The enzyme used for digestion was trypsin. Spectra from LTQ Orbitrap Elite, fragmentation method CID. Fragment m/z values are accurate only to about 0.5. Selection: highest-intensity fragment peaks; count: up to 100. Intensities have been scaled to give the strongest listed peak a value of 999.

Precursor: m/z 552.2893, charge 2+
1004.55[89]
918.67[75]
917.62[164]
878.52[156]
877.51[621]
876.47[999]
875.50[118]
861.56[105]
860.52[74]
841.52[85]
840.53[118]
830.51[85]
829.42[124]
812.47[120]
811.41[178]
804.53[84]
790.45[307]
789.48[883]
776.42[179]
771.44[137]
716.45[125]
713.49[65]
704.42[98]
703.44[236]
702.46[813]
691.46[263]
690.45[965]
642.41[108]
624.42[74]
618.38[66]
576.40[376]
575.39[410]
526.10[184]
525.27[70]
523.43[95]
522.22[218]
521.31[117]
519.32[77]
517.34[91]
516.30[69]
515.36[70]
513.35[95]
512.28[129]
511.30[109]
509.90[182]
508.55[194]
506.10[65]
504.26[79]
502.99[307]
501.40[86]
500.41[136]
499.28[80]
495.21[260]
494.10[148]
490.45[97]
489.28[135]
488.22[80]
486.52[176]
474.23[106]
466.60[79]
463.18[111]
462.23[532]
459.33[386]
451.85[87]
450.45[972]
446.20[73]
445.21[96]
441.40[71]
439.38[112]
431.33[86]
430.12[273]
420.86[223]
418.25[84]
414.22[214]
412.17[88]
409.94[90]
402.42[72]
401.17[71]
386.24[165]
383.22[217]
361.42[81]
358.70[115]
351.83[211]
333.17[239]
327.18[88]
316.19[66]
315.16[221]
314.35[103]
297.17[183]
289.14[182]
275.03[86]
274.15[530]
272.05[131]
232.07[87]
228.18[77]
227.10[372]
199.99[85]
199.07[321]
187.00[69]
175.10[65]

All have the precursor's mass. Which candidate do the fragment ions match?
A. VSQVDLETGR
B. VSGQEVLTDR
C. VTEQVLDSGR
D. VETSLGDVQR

Option A: VSQVDLETGR. b and y ions matched in the spectrum: 16 for A, 10 for B, 6 for C and 7 for D.

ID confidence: 99%
Annotation: 175.10 [y1+], 187.00 [b2+], 232.07 [y2+], 297.17 [b3-H2O+], 315.16 [b3+], 333.17 [y3+], 386.24 [a4+], 414.22 [b4+], 445.21 [y4-NH3+], 459.33 [y8++], 462.23 [y4+], 463.18 [y4+ isotope], 502.99 [y9++], 512.28 [b5-NH3+], 575.39 [y5+], 624.42 [b6-H2O+], 642.41 [b6+], 690.45 [y6+], 691.46 [y6+ isotope], 771.44 [b7+ or y7-H2O+], 789.48 [y7+], 790.45 [y7+ isotope], 917.62 [y8+], 918.67 [y8+ isotope], 1004.55 [y9+]